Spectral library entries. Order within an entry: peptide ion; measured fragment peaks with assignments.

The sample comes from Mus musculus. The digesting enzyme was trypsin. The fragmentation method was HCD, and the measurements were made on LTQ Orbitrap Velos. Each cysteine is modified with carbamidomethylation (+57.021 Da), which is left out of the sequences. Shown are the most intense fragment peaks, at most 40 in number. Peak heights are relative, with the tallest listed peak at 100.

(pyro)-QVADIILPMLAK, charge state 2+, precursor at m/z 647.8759
-----
m/z:857.482 h:10
m/z:785.499 h:10 assignment:y7
m/z:753.388 h:9
m/z:673.385 h:11
m/z:672.407 h:16 assignment:y6
m/z:559.327 h:40 assignment:y5
m/z:494.316 h:32
m/z:482.259 h:12
m/z:437.236 h:11
m/z:413.221 h:19 assignment:int PMLA
m/z:397.165 h:39 assignment:b4
m/z:357.177 h:11
m/z:351.167 h:19
m/z:342.187 h:28 assignment:int LPM
m/z:338.171 h:16
m/z:331.235 h:14 assignment:y3
m/z:322.990 h:100
m/z:282.142 h:14 assignment:b3
m/z:254.151 h:13 assignment:a3
m/z:244.092 h:10
m/z:242.152 h:16
m/z:235.118 h:41
m/z:229.100 h:26
m/z:227.176 h:10
m/z:225.087 h:14
m/z:211.108 h:13 assignment:b2
m/z:201.126 h:36 assignment:y2-17
m/z:197.092 h:22
m/z:187.072 h:23
m/z:183.112 h:19 assignment:a2
m/z:175.120 h:21
m/z:173.129 h:22
m/z:147.113 h:15 assignment:y1
m/z:133.086 h:15
m/z:129.103 h:19 assignment:y1-18
m/z:120.081 h:18
m/z:110.072 h:14
m/z:102.055 h:9
m/z:101.071 h:11 assignment:imm(Q)
m/z:99.045 h:12
-----
Estimated confidence: confident, 99%